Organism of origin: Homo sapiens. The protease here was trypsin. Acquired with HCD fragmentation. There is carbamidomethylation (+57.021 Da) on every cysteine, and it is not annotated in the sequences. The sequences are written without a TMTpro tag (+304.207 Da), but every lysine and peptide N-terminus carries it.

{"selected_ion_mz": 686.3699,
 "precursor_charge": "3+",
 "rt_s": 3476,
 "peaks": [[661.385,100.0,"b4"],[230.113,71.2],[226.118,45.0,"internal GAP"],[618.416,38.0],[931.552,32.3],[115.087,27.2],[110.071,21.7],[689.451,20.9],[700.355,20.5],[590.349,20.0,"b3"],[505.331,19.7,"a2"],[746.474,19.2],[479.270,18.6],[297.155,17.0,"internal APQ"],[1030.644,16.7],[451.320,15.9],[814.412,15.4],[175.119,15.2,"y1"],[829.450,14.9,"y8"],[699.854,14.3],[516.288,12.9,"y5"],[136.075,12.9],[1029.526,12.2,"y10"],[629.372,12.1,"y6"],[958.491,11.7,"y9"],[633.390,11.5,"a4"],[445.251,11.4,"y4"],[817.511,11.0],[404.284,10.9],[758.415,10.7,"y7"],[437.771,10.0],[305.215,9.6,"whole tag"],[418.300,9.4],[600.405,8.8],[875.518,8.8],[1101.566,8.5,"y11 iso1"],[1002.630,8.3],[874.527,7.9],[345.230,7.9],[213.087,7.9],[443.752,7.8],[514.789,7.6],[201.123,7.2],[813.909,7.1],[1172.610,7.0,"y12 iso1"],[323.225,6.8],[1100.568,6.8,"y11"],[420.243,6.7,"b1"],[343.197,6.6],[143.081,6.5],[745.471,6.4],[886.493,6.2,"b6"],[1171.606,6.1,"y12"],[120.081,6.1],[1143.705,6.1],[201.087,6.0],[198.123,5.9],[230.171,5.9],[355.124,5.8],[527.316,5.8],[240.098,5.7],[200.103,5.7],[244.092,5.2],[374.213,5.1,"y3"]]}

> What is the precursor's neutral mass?
By the relation M = (m/z − 1.00728) × 3, M is 2056.088 Da.

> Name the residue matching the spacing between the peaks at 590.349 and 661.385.
That is a gap of 71.036, so it matches alanine (A) (residue mass 71.037).

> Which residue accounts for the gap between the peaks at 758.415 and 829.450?
The interval measures 71.035 and matches alanine (A), residue mass 71.037.

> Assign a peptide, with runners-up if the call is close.
DLGAPQAAAEAELAAAQR, 99%

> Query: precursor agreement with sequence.
The calculated m/z comes out at 686.3697, for an error of +0.2 ppm.

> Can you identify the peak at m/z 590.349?
m/z 590.349 = b3; the first 3 residues (DLG), charge 1+.

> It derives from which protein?
Laminin subunit alpha-5 (LAMA5, O15230), residues 2330 to 2347.